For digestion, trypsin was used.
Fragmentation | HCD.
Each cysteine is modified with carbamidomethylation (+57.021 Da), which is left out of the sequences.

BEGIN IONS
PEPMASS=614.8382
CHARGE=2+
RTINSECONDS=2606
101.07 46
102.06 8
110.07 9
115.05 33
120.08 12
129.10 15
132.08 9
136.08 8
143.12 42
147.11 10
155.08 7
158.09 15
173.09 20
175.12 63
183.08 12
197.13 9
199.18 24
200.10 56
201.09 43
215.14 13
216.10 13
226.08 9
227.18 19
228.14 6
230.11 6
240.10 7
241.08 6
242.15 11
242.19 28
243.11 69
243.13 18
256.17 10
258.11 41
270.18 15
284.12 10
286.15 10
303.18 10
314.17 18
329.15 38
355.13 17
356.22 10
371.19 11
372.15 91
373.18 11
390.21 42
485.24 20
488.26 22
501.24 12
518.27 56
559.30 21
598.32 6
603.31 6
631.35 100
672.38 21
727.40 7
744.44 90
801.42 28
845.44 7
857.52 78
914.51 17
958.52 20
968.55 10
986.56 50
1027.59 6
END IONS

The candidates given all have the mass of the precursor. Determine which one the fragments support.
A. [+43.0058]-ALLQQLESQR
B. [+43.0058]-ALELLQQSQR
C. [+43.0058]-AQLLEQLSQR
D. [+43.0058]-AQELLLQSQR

The peptide is [+43.0058]-AQELLLQSQR (D). Totals of matched b and y ions: 5 for A, 6 for B, 8 for C and 13 for D.

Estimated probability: 0.99
Fragment annotation: 101.07 = imm(Q), 102.06 = imm(E), 115.05 = b(1), 158.09 = y(1)-NH3, 175.12 = y(1), 199.18 = internal LL-CO, 215.14 = internal EL-CO, 216.10 = internal QS, 226.08 = b(2)-NH3, 227.18 = internal LL, 230.11 = internal QE-CO, 240.10 = internal QE-H2O, 242.15 = internal LQ, 243.11 = b(2), 243.13 = internal EL, 258.11 = internal QE, 286.15 = y(2)-NH3, 303.18 = y(2), 355.13 = b(3)-NH3, 356.22 = internal ELL, 371.19 = internal QEL, 372.15 = b(3), 373.18 = y(3)-NH3, 390.21 = y(3), 485.24 = b(4), 501.24 = y(4)-NH3, 518.27 = y(4), 598.32 = b(5), 631.35 = y(5), 744.44 = y(6), 857.52 = y(7), 968.55 = y(8)-H2O, 986.56 = y(8)